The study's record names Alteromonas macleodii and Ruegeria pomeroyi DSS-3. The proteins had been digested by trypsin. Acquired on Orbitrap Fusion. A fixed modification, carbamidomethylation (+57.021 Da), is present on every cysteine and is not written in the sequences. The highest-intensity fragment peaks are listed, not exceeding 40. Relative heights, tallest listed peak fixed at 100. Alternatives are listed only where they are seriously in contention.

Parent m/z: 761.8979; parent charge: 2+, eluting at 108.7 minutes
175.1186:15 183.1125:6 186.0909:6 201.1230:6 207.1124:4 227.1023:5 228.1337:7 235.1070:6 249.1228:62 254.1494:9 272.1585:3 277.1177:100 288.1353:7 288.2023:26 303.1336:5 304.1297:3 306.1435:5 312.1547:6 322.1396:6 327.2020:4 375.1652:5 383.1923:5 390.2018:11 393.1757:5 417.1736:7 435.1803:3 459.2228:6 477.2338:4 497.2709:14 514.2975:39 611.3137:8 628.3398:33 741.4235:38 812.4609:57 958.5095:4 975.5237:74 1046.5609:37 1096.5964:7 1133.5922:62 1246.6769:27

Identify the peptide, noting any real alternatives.
FELSAYALNPEIR
Estimated probability: 0.99

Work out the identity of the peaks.
y1 (175.1186); internal LS-18 (183.1125); internal LS (201.1230); internal AY-28 (207.1124); internal PE (227.1023); internal LN (228.1337); internal AY (235.1070); a2 (249.1228); internal LSA-18 (254.1494); internal LSA (272.1585); b2 (277.1177); y2 (288.2023); internal SAY-18 (304.1297); internal AYA (306.1435); internal SAY (322.1396); b3 (390.2018); internal SAYA (393.1757); b4-18 (459.2228); b4 (477.2338); y4-17 (497.2709); y4 (514.2975); y5-17 (611.3137); y5 (628.3398); y6 (741.4235); y7 (812.4609); y8 (975.5237); y9 (1046.5609); y10 (1133.5922); y11 (1246.6769)

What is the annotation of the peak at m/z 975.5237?
m/z 975.5237 corresponds to y8, i.e. the last 8 residues (YALNPEIR), charge 1+.

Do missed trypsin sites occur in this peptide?
It has none.